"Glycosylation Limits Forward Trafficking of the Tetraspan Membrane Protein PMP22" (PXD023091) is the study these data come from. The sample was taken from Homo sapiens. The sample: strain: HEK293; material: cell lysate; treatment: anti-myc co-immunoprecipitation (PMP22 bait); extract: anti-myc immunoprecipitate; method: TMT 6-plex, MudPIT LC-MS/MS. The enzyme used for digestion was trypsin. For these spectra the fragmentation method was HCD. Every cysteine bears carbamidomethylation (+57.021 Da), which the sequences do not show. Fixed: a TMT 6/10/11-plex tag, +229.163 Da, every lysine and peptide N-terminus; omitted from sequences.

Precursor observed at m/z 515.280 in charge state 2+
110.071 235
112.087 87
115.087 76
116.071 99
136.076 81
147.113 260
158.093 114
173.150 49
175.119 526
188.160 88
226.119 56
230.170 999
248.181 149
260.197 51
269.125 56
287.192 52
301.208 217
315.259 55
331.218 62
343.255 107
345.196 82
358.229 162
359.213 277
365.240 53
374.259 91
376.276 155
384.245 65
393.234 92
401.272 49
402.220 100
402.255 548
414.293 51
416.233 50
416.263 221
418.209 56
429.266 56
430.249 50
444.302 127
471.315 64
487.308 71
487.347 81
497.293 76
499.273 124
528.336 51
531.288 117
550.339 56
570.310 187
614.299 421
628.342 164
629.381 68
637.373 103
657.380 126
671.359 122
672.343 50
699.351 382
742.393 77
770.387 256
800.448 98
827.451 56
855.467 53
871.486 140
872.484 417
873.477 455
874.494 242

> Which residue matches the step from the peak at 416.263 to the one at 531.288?
The difference is 115.025, which corresponds to aspartate (D), residue mass 115.027.

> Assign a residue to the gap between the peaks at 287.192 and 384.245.
Gap of 97.053 observed, consistent with residue mass 97.053 for proline (P).

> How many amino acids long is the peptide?
Its length is 7 residues.

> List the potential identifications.
GPDDLQR 90%

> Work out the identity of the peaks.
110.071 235 ?
112.087 87 R-17 immonium
115.087 76 ?
116.071 99 ?
136.076 81 ?
147.113 260 ?
158.093 114 y1-17
173.150 49 ?
175.119 526 y1
188.160 88 ?
226.119 56 ?
230.170 999 whole tag
248.181 149 ?
260.197 51 ?
269.125 56 ?
287.192 52 b1
301.208 217 ?
315.259 55 ?
331.218 62 ?
343.255 107 ?
345.196 82 ?
358.229 162 ?
359.213 277 ?
365.240 53 ?
374.259 91 ?
376.276 155 ?
384.245 65 b2
393.234 92 ?
401.272 49 ?
402.220 100 ?
402.255 548 ?
414.293 51 ?
416.233 50 ?
416.263 221 y3
418.209 56 ?
429.266 56 ?
430.249 50 ?
444.302 127 ?
471.315 64 ?
487.308 71 ?
487.347 81 ?
497.293 76 ?
499.273 124 b3
528.336 51 ?
531.288 117 y4
550.339 56 ?
570.310 187 ?
614.299 421 b4
628.342 164 ?
629.381 68 ?
637.373 103 ?
657.380 126 ?
671.359 122 ?
672.343 50 ?
699.351 382 ?
742.393 77 ?
770.387 256 ?
800.448 98 ?
827.451 56 ?
855.467 53 ?
871.486 140 ?
872.484 417 ?
873.477 455 ?
874.494 242 ?

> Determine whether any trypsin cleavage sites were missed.
Zero.

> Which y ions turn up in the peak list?
y1, y3 and y4.